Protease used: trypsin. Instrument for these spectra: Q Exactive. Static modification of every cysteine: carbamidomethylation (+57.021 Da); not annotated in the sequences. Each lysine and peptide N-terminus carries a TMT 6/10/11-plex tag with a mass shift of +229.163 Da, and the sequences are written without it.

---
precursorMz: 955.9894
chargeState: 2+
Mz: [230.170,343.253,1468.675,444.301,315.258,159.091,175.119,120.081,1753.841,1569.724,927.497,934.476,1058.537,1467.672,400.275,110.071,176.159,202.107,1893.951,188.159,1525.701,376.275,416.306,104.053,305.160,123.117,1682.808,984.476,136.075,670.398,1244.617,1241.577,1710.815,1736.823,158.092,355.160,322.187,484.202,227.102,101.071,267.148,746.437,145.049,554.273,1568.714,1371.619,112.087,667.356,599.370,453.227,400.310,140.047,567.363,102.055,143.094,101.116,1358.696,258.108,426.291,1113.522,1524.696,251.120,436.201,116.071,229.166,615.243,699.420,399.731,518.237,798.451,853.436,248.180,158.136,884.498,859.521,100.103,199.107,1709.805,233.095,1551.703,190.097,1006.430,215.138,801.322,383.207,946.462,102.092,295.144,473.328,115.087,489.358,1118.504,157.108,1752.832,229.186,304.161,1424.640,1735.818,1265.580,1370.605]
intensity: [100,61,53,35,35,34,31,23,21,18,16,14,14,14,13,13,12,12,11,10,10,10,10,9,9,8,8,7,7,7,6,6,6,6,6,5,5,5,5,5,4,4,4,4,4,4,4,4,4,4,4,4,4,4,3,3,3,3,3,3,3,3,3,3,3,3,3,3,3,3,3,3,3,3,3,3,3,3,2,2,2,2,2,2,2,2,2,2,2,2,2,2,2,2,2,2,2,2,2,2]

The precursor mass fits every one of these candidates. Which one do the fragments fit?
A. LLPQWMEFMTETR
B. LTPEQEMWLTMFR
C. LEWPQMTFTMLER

LTPEQEMWLTMFR, choice B. The matched b and y ions number 3 for A, 18 for B and 4 for C.

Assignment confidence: secure, 99%
Identified fragments: 230.170 whole tag, 343.253 b1, 444.301 b2, 315.258 a1, 159.091 imm(W), 175.119 y1, 120.081 imm(F), 927.497 b6, 1058.537 b7, 1467.672 y11, 416.306 a2, 104.053 imm(M), 305.160 y2-NH3, 984.476 y7, 670.398 b4, 1244.617 b8, 1241.577 y9, 158.092 y1-NH3, 355.160 internal PEQ, 322.187 y2, 484.202 internal PEQE, 227.102 internal PE, 101.071 imm(Q), 554.273 y4, 1568.714 y12, 112.087 imm(R-NH3), 667.356 y5, 453.227 y3, 102.055 imm(E), 258.108 internal EQ, 426.291 b2-H2O, 1113.522 y8, 436.201 y3-NH3, 615.243 internal PEQEM, 798.451 b5, 853.436 y6, 199.107 internal TP, 233.095 internal TM, 1551.703 y12-NH3, 215.138 internal LT, 801.322 internal PEQEMW, 157.108 y1-H2O